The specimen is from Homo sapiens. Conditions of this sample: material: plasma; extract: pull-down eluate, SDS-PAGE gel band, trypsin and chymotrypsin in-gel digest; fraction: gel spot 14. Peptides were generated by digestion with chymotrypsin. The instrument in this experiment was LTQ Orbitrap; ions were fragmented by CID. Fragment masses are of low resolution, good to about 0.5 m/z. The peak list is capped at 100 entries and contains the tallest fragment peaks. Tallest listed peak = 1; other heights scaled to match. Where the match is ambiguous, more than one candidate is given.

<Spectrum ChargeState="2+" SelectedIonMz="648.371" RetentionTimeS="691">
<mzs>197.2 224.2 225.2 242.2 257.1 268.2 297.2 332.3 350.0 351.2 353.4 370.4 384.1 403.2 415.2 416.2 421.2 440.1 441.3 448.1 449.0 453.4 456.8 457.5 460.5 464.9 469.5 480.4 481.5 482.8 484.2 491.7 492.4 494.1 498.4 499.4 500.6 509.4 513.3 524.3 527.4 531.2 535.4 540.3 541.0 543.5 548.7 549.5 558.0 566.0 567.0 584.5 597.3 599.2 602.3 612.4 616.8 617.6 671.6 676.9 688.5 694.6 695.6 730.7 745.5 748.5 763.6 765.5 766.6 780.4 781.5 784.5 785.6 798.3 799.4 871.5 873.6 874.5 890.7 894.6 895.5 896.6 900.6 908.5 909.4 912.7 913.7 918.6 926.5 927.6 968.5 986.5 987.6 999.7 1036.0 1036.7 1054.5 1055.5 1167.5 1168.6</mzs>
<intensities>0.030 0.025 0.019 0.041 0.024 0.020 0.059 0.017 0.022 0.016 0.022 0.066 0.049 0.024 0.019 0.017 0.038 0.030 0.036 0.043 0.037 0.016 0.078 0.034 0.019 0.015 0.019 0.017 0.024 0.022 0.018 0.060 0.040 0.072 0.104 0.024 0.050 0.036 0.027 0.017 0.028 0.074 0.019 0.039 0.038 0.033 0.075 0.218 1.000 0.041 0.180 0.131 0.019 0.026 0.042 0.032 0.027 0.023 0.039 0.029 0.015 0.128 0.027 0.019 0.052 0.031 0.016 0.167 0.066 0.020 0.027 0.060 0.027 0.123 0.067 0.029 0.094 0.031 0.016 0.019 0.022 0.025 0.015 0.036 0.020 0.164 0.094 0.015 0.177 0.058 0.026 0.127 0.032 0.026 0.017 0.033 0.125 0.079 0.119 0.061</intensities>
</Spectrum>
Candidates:
  KLKKPVAFSDY, secure, 99%
Mods: none | Bond coverage: 9 of 10 | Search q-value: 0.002 | Protein: Prothrombin (F2, P00734) | Location: 467-477 | Precursor neutral mass: 1294.727 Da | Specificity: one end was not made by the enzyme | Order not fixed by the main ion series: P5-V6
Peak identities: 224.2 = b2-18; 242.2 = b2; 297.2 = y2; 370.4 = b3; 384.1 = y3; 498.4 = b4; 499.4 = b4 isotope; 513.3 = y4-18; 531.2 = y4; 558.0 = b10^2+; 584.5 = y10^2+; 602.3 = y5; 694.6 = b6; 695.6 = b6 isotope; 748.5 = b7-17; 765.5 = b7; 766.6 = b7 isotope; 780.4 = y7-18; 798.3 = y7; 799.4 = y7 isotope; 894.6 = b8-18; 908.5 = y8-18; 912.7 = b8; 913.7 = b8 isotope; 926.5 = y8; 927.6 = y8 isotope; 999.7 = b9; 1054.5 = y9; 1055.5 = y9 isotope; 1167.5 = y10; 1168.6 = y10 isotope